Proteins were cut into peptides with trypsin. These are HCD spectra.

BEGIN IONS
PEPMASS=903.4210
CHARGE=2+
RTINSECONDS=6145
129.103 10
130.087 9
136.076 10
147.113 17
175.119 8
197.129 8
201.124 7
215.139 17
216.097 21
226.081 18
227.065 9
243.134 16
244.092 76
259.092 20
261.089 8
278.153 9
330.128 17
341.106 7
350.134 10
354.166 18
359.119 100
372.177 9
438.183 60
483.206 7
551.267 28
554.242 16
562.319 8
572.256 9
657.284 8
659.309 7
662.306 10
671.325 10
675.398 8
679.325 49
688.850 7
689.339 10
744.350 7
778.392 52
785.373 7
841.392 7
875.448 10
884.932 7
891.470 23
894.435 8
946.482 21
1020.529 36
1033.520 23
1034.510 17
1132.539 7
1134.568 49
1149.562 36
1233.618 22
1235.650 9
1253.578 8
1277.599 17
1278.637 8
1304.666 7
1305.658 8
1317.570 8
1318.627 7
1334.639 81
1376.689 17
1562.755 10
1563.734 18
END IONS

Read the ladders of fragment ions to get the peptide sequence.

The precursor ion (m/z 903.4210, charge 2+) has a neutral mass of 1804.827 Da.

y series, read from the C-terminus, starting from water plus a proton (19.018):
y1 147.113: +128.095 = K
y2 278.153: +131.040 = M
y3 438.183: +160.030 = C(+57.02)
y4 551.267: +113.084 = L/I
y5 679.325: +128.058 = Q
y6 778.392: +99.067 = V
y7 891.470: +113.078 = L/I
y8 1020.529: +129.059 = E
y9 1149.562: +129.033 = E
y11 1334.639: +185.077 = a gap that may be A + N, or G + Q (this step gives no order)
y13 1562.755: +228.116 = a gap that may be D + L/I, or E + V (this step gives no order)
Difference between MH+ and the last y ion: 243.08 = a gap that may be D + Q, or E + N (this step gives no order)

The b ions, taken from the N-terminus, build up from a proton (1.007):
b2 244.092: +243.085 = a gap that may be D + Q, or E + N, or G + W (this step gives no order)
b3 359.119: +115.027 = D
b ion 657.284: +298.165 = an open gap

From b 359.119, y 1334.639 and the neutral mass: 113.08 = L/I

That gives [gap 243.085]DL[gap 185.077]EELVQLC[+57.0215]MK; these steps do not settle the rest. I and L are not distinguished.

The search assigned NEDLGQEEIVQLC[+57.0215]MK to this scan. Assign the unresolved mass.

243.085 Da is NE, whose residues add up to 243.086.
185.077 Da is GQ, whose residues add up to 185.080.
The peptide's calculated mass is 1804.834 Da.

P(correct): 99%
Assignments: y1-H2O+ (129.103), y1-NH3+ (130.087), y1+ (147.113), int(EI-CO) (215.139), a2+ (216.097), b2-H2O+ (226.081), b2-NH3+ (227.065), int(EI) (243.134), b2+ (244.092), int(EE) (259.092), y2+ (278.153), b3-H2O+ (341.106), int(EEI-H2O) (354.166), b3+ (359.119), int(EEI) (372.177), y3+ (438.183), y4+ (551.267), b6+ (657.284), y11-NH3++ (659.309), y5+ (679.325), y6+ (778.392), y7+ (891.470), y8+ (1020.529), y9-NH3+ (1132.539), y9+ (1149.562), y11+ (1334.639), y13+ (1562.755)